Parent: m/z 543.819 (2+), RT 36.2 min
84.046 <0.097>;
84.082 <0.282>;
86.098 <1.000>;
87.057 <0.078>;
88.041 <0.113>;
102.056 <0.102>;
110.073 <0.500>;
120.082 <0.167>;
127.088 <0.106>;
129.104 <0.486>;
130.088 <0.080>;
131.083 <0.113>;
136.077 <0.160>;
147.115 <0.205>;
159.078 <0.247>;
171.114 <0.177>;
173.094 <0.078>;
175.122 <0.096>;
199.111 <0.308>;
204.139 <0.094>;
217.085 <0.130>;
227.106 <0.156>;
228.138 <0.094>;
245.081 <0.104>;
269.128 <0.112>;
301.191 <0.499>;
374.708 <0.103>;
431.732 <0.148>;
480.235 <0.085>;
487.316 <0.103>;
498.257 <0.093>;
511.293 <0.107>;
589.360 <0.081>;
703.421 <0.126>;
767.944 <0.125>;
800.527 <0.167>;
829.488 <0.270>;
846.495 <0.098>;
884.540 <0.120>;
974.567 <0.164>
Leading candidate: SAVGALEAQLK
Assignment confidence: 45%
Also possible: another sequence or form, probability 55%
Interpreted peaks: y1 +K (147.115), y8 (829.488), b2 +SA (159.078), y1-18 (129.104), y1-17 (130.088), a2 (131.083), imm(E-18) (84.046), imm(K-17) (84.082), imm(L/I) (86.098), imm(E) (102.056)

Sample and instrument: Organism(s): Homo sapiens. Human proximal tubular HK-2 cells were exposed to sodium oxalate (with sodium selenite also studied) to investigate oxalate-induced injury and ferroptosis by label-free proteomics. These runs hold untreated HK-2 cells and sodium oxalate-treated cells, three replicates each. Recorded for this sample: strain: HK-2; material: cells. Protease: trypsin. Spectra were recorded on Q Exactive using HCD fragmentation.